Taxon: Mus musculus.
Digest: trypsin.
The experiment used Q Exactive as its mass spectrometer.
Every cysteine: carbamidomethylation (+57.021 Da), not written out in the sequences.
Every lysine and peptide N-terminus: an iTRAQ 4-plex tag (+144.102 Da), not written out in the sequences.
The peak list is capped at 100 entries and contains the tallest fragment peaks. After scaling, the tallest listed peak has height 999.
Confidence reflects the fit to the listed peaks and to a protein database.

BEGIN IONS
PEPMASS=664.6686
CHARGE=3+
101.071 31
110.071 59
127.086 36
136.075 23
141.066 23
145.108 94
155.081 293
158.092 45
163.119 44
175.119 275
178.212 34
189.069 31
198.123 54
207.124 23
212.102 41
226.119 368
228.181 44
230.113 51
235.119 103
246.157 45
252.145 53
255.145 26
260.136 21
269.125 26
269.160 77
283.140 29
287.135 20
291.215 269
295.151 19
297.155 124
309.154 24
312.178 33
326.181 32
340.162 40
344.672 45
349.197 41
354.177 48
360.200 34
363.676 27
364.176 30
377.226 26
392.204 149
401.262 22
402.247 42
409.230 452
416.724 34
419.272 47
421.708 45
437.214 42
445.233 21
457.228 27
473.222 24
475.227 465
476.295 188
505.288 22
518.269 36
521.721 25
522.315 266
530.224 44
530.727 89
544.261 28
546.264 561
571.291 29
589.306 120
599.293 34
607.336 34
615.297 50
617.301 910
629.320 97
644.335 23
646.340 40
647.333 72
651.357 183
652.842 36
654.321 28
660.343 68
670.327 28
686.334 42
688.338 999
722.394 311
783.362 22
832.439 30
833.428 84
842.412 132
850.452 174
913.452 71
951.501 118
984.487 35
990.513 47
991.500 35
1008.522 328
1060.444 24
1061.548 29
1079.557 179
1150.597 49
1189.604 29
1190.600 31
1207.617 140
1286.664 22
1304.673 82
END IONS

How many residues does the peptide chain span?
It contains 20 residues.

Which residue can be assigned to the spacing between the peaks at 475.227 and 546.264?
The distance between the peaks is 71.037, which fits the residue mass of alanine (A), 71.037.

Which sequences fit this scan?
1. TGGDAAAPGAAGTQAELPHR, probability 0.99

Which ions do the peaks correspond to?
y1 at 175.119 | y2 at 312.178 | y3 at 409.230 | y4 at 522.315 | y5 at 651.357 | y5(2+) at 326.181 | y6 at 722.394 | y7 at 850.452 | y8 at 951.501 | y9 at 1008.522 | y10 at 1079.557 | y11 at 1150.597 | y12 at 1207.617 | y13 at 1304.673 | y13(2+) at 652.842 | b1 at 246.157 | b3 at 360.200 | b4 at 475.227 | b5 at 546.264 | b6 at 617.301 | b7 at 688.338 | b9 at 842.412 | b10 at 913.452 | b11 at 984.487 | y1-NH3 at 158.092 | y2-NH3 at 295.151 | y3-NH3 at 392.204 | y4-NH3 at 505.288 | y7-H2O at 832.439 | y7-NH3 at 833.428 | y7-H2O(2+) at 416.724 | y9-H2O at 990.513 | y9-NH3 at 991.500 | y10-H2O at 1061.548 | y12-H2O at 1189.604 | y12-NH3 at 1190.600 | y13-H2O at 1286.664 | b6-H2O at 599.293 | b7-H2O at 670.327 | a5 at 518.269 | a6 at 589.306 | a7 at 660.343 | int(PG-CO) at 127.086 | int(PG) at 155.081 | int(PH-CO) at 207.124 | int(TQ-H2O) at 212.102 | int(APG) at 226.119 | int(TQ) at 230.113 | int(PH) at 235.119 | int(GTQ-H2O) at 269.125 | int(GTQ) at 287.135 | int(AAPG) at 297.155 | int(PGAAG) at 354.177 | immonium Q at 101.071 | immonium H at 110.071 | intact tag at 145.108

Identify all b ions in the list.
b1, b3, b4, b5, b6, b7, b9, b10 and b11.

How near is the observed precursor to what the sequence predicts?
The error is -5.2 ppm relative to the theoretical m/z of 664.6720.